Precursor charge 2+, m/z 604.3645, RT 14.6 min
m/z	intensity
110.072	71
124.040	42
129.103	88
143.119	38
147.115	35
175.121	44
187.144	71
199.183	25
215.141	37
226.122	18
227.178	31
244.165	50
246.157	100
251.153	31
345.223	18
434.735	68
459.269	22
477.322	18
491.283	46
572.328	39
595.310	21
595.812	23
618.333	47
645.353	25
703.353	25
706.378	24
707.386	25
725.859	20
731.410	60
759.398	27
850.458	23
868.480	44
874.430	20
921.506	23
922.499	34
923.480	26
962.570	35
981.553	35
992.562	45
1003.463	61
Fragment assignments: 175.121 [y1] | 246.157 [y2] | 618.333 [y5] | 731.410 [y6] | 868.480 [y7] | 434.735 [y7++] | 981.553 [y8] | 491.283 [y8++] | 227.178 [b2] | 477.322 [b4] | 962.570 [b8] | 850.458 [y7-H2O] | 199.183 [a2] | 110.072 [Imm-H]
Candidates, best first:
#1 IILHLKEDAR | 99%
Modified residues: none
Monoisotopic mass: 1206.7085 Da
Error: +5.0 ppm
Share of listed intensity explained: 42%
Cleavages seen: 6 of 9
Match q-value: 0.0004
Stretches of unproven order: K6-D8

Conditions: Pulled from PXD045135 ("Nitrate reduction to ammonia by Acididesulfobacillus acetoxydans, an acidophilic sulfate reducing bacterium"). The biological material was derived from Acididesulfobacillus acetoxydans. Sample conditions: strain: DSM 29876; material: cells; medium: anoxic basal medium with glycerol and yeast extract; time: mid-exponential phase; treatment: nitrate as electron acceptor (20 mM nitrate). Protease used: trypsin. MS instrument: Orbitrap Exploris 480 | fragmentation: HCD.